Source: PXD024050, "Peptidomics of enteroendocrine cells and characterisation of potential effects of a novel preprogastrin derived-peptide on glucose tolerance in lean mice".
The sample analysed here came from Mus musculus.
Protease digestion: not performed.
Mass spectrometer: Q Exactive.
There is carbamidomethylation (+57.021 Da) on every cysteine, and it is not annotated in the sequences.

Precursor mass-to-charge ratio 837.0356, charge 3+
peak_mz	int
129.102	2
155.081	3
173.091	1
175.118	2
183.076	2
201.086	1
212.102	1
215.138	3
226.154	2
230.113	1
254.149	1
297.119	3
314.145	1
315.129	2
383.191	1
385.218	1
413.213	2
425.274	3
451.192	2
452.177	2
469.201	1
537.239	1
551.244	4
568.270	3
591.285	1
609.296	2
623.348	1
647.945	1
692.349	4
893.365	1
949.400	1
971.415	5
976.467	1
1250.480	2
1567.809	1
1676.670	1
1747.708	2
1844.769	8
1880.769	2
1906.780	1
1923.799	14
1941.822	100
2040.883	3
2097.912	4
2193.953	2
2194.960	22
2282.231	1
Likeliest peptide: EANPGVPPATMSGSMMGSDMRTER, 0.90
Modified residues: none
Explained intensity: 84%
Bonds covered: 10 of 23
Protein: Splicing factor, proline- and glutamine-rich (Sfpq, Q8VIJ6)
Location: 635-658
Order not fixed by the main ion series: E1-A2, T10-D19, M20-E23
Assigned peaks: int. PG (155.081), a2 (173.091), y1 (175.118), b2-H2O (183.076), b2 (201.086), int. NP (212.102), int. PGV (254.149), b3-H2O (297.119), b3 (315.129), b5-H2O (451.192), b5-NH3 (452.177), b5 (469.201), b6-NH3 (551.244), b6 (568.270), y5 (692.349), y18²⁺ (971.415), y15 (1676.670), y16 (1747.708), y17 (1844.769), y18-H2O (1923.799), y18 (1941.822), y19 (2040.883), y20 (2097.912), y21 (2194.960)